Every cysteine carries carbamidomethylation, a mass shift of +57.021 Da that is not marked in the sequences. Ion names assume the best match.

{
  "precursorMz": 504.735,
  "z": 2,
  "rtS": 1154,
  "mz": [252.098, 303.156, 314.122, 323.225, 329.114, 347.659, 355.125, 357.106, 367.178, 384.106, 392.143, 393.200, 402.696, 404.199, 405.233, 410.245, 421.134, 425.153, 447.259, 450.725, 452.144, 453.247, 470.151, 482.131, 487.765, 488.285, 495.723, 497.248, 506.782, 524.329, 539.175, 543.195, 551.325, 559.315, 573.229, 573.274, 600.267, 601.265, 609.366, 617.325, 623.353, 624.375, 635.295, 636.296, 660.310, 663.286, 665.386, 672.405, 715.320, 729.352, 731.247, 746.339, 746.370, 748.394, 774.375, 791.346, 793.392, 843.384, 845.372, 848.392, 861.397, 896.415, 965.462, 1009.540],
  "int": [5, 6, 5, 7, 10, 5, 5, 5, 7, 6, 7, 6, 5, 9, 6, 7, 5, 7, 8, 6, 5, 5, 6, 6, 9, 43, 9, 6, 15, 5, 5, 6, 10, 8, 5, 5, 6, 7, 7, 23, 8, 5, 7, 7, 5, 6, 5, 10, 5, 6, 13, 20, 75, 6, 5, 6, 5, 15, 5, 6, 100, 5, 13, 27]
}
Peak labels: 488.285: y4; 617.325: y5; 746.370: y6; 861.397: y7; 392.143: b3; 843.384: y7-H2O
Interpretation: FDEENNLK
Match confidence: 0.99
Alternatives: none
Modified residues: none
Chemical formula: C43H65N11O17
Monoisotopic mass: 1007.4560 Da
Bond coverage: 4 of 7
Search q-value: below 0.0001
From protein: Polyphosphate kinase (ppk1, A0A0H3C7E3)
Position in protein: 431-438
Protein's organism: Caulobacter vibrioides
Observed mass: 1007.455 Da
Residues whose order the peaks leave open: N5-K8

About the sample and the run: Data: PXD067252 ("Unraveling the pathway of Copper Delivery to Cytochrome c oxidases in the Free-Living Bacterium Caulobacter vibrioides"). Biological source: Caulobacter vibrioides NA1000. The sample: strain: NA1000; material: whole cells. The proteins underwent trypsin digestion. Spectra from timsTOF Pro.